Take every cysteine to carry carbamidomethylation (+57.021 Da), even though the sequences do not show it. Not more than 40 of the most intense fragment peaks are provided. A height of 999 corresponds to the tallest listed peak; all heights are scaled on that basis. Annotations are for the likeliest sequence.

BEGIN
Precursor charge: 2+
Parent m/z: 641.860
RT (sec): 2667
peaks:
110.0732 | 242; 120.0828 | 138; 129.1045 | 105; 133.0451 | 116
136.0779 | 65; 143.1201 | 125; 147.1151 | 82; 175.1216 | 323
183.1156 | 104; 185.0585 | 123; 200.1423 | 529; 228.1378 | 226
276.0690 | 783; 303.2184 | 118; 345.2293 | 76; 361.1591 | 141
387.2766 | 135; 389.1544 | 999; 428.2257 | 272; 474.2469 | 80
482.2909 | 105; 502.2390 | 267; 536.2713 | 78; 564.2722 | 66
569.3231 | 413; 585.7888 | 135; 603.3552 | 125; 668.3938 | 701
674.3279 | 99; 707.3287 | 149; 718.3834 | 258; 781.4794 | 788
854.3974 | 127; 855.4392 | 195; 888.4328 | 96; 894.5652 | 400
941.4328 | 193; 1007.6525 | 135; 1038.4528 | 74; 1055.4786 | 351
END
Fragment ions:
175.1216  y1 +R
345.2293  y3 +GI
482.2909  y4 +H
569.3231  y5 +S
668.3938  y6 +V
781.4794  y7 +I
894.5652  y8 +L
1007.6525  y9 +L
276.0690  b2 +CD
389.1544  b3 +L
502.2390  b4 +L
133.0451  a1
361.1591  a3
474.2469  a4
110.0732  imm. H
Candidate sequences: {"CDLLIVSHGIR": "99%"}
Mods: only the fixed ones
Formula: C55H95N17O16S
Monoisotopic mass: 1281.6863 Da
Explained intensity: 58%
Bonds covered: 8 of 10
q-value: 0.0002
From protein: Uncharacterized protein (CNY62_02905, A0A291BW23)
Measured neutral mass: 1281.705 Da

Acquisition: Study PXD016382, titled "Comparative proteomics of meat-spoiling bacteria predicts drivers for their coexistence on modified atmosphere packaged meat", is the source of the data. Sample conditions: material: bacterial cells; medium: meat simulation medium; time: exponential growth phase. enzyme=trypsin. The fragmentation method was HCD, and the measurements were made on Q Exactive HF-X.